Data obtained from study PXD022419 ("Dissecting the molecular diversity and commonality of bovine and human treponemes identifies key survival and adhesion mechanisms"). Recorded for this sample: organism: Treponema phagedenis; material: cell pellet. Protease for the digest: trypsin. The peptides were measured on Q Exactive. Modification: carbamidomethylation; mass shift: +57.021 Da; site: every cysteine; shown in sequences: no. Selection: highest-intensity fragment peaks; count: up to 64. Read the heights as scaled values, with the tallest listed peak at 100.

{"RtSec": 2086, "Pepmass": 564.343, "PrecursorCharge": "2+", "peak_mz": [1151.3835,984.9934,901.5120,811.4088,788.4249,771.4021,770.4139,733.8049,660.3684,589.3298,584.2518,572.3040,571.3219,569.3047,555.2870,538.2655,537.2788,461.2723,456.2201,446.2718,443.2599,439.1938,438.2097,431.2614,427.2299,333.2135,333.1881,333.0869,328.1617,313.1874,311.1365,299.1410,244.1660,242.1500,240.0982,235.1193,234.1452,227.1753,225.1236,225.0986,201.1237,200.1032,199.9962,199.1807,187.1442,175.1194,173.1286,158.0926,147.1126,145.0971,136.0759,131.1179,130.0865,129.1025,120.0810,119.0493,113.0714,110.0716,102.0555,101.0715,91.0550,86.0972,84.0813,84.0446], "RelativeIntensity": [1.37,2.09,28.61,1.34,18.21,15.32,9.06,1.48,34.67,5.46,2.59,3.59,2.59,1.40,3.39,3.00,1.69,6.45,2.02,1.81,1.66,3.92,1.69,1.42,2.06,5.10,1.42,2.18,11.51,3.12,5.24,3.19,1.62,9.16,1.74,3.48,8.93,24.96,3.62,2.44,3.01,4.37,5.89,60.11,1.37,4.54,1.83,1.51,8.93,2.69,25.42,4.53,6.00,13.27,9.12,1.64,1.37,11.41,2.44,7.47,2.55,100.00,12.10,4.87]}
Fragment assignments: 147.1126 (y1+ +K), 234.1452 (y2+ +S), 333.2135 (y3+ +V), 461.2723 (y4+ +Q), 589.3298 (y5+ +Q), 660.3684 (y6+ +A), 788.4249 (y7+ +Q), 901.5120 (y8+ +I), 227.1753 (b2+ +LI), 129.1025 (y1-H2O+), 130.0865 (y1-NH3+), 443.2599 (y4-H2O+), 571.3219 (y5-H2O+), 572.3040 (y5-NH3+), 770.4139 (y7-H2O+), 771.4021 (y7-NH3+), 199.1807 (a2+), 200.1032 (int QA), 242.1500 (int IQ), 313.1874 (int IQA), 328.1617 (int QAQ), 427.2299 (int AQQV), 456.2201 (int QAQQ), 84.0446 (Imm-Q-NH3), 84.0813 (Imm-K-NH3), 86.0972 (Imm-L/I), 101.0715 (Imm-Q)
Peptide call: LIIQAQQVSK [near certain]
Calculated mass: 1126.6710 Da; Matched intensity: 76%; Bond coverage: 8 of 9; Measured neutral mass: 1126.671 Da